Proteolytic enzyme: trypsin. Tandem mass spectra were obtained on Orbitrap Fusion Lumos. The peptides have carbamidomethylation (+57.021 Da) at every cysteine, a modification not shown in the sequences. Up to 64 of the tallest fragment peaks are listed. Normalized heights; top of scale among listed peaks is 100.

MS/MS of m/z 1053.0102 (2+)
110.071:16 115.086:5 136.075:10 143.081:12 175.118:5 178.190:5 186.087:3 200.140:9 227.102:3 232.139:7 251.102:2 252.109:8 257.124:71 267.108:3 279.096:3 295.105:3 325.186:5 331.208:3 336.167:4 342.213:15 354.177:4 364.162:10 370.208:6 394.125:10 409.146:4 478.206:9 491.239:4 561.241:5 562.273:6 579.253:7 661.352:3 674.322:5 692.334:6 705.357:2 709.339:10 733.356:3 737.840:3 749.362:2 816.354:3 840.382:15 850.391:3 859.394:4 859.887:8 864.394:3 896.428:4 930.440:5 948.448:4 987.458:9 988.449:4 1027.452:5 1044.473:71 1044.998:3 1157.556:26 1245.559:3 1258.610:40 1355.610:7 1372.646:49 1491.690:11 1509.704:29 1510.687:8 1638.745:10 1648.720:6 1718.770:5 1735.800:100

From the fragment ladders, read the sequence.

Neutral precursor mass: 2104.006 Da, from m/z 1053.0102 at charge 2+.

y ions, from the C-terminus, starting at water plus a proton (19.018):
y1 175.118: +156.100 = R
y2 232.139: +57.021 = G
y3 331.208: +99.069 = V
y4 491.239: +160.031 = C(+57.02)
y5 562.273: +71.034 = A
y6 709.339: +147.066 = F
y7 840.382: +131.043 = M
y8 987.458: +147.076 = F
y9 1044.473: +57.015 = G
y10 1157.556: +113.083 = L/I
y11 1258.610: +101.054 = T
y12 1372.646: +114.036 = N
y13 1509.704: +137.058 = H
y14 1638.745: +129.041 = E
y15 1735.800: +97.055 = P
From the end of the y ladder to the whole peptide (MH+): 369.21 = a stretch of undetermined residues

b ladder as read from the N-terminus, with a proton (1.007) as the base:
b2 143.081: +142.074 = perhaps A + A
b3 257.124: +114.043 = N
b4 370.208: +113.084 = L/I
b(n) 733.356: +363.148 = a stretch of undetermined residues
b(n) 948.448: +215.092 = maybe N + T, or Q + S; order not shown

These steps get as far as [142.074]NLPEHNTLGFMFACVGR, leaving the gaps open. I and L are not distinguished.

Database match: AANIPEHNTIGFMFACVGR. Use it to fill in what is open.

AA accounts for the 142.074 gap (calc. 142.074).
The peptide's calculated mass is 2103.998 Da.

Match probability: 99%
Annotated peaks: imm. H at 110.071, a2+ at 115.086, b2+ at 143.081, y1+ at 175.118, internal-AN at 186.087, internal-PE at 227.102, y2+ at 232.139, internal-HN at 252.109, b3+ at 257.124, internal-EH at 267.108, internal-NIP at 325.186, y3+ at 331.208, a4+ at 342.213, internal-PEH at 364.162, b4+ at 370.208, internal-PEHN at 478.206, y4+ at 491.239, y5+ at 562.273, internal-PEHNT at 579.253, internal-PEHNTI at 692.334, y6+ at 709.339, b7+ at 733.356, y7+ at 840.382, y15-H2O++ at 859.394, y15-NH3++ at 859.887, b9-H2O+ at 930.440, b9+ at 948.448, y8+ at 987.458, y9-NH3+ at 1027.452, y9+ at 1044.473, y10+ at 1157.556, y11+ at 1258.610, y12-NH3+ at 1355.610, y12+ at 1372.646, y13-H2O+ at 1491.690, y13+ at 1509.704, y14+ at 1638.745, y15-NH3+ at 1718.770, y15+ at 1735.800